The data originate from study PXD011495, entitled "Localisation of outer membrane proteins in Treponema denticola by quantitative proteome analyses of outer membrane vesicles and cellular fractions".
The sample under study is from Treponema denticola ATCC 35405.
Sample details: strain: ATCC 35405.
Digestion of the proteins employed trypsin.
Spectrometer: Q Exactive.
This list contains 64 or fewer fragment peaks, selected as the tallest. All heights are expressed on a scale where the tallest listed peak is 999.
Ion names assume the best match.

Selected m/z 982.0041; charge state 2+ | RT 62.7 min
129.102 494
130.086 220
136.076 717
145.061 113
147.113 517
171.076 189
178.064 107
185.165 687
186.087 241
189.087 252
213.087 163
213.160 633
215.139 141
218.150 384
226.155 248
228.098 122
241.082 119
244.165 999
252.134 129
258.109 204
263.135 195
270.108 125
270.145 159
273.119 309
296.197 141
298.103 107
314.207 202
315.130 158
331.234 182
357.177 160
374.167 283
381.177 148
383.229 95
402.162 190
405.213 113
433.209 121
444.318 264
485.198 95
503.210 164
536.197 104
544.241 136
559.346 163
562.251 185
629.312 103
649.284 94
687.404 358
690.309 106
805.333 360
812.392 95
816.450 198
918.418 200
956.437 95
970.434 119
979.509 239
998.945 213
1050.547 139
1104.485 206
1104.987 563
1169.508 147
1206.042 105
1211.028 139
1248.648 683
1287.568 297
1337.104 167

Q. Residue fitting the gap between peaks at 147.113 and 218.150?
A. Peak-to-peak difference 71.037; matches alanine (A), residue mass 71.037.

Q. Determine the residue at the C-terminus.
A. Lysine [K].

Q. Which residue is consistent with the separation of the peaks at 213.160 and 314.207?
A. Gap: 101.047 | Match: threonine (T) | Residue mass: 101.048

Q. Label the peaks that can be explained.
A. 147.113 = y_1 +K, 218.150 = y_2 +A, 331.234 = y_3 +I, 444.318 = y_4 +L, 559.346 = y_5 +D, 687.404 = y_7 +GA, 816.450 = y_8 +E, 979.509 = y_9 +Y, 1050.547 = y_10 +A, 1248.648 = y_12 +PT, 213.160 = b_2 +VL, 314.207 = b_3 +T, 129.102 = y_1-H2O, 130.086 = y_1-NH3, 296.197 = b_3-H2O, 383.229 = b_4-H2O, 185.165 = a_2, 252.134 = internal PTA-H2O, 258.109 = internal EGA, 270.145 = internal PTA, 273.119 = internal SGQ, 315.130 = internal GQE, 357.177 = internal GADL, 374.167 = internal TSGQ, 402.162 = internal SGQE, 433.209 = internal PTAY, 562.251 = internal PTAYE, 136.076 = immonium Y

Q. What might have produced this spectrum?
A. VLTSGQEPTAYEGADLIAK (very strong)